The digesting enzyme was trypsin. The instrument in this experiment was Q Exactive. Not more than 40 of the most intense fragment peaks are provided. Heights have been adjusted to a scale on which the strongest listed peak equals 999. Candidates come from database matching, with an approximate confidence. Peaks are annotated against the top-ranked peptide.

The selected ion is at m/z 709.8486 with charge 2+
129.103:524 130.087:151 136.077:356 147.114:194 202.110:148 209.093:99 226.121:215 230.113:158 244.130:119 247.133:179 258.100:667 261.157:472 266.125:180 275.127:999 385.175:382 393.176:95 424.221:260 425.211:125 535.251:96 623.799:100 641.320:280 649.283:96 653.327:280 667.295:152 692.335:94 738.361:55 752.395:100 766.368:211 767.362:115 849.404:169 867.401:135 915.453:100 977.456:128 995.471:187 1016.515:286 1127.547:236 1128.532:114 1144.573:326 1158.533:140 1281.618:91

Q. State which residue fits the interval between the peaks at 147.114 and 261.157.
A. Observed 114.043, residue mass 114.043, matched to asparagine (N).

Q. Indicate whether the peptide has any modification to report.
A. No, nothing to report.

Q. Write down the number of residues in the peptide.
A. Number of residues: 11.

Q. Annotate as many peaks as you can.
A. y1 +K at 147.11, y2 +N at 261.16, y3 +Y at 424.22, y5 +TQ at 653.33, y6 +V at 752.40, y7 +Y at 915.45, y8 +T at 1016.52, y9 +Q at 1144.57, y10 +H at 1281.62, y10^2+ at 641.32, b2 +HH at 275.13, b5 +QTY at 667.30, b6 +V at 766.37, b7 +T at 867.40, b8 +Q at 995.47, b9 +Y at 1158.53, y1-18 at 129.10, y1-17 at 130.09, y2-17 at 244.13, y4-17 at 535.25, y9-17 at 1127.55, b3-18 at 385.18, b5-18 at 649.28, b7-18 at 849.40, b7-18^2+ at 425.21, b8-18 at 977.46, a2 at 247.13, QT internal at 230.11, HQ internal at 266.13, QTY internal at 393.18, imm Y at 136.08

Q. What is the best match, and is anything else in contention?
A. HHQTYVTQYNK
Certainty: 99%

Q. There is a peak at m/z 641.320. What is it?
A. m/z 641.320 corresponds to y10^2+, i.e. the last 10 residues (HQTYVTQYNK), charge 2+.